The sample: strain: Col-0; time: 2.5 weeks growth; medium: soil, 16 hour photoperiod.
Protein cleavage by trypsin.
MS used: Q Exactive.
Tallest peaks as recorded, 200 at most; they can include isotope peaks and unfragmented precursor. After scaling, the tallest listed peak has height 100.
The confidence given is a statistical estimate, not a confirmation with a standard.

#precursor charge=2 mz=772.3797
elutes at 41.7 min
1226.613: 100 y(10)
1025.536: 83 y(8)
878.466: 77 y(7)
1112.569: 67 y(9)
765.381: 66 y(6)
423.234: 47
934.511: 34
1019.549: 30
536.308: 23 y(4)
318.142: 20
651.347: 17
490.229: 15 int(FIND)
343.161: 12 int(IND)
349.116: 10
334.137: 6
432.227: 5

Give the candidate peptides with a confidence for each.
1. GIM[Oxidation]NSFINDIFEK	high

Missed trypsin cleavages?
Zero.

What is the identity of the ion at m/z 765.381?
Peak m/z 765.381 -> y(6): the last 6 residues (NDIFEK), charge 1+.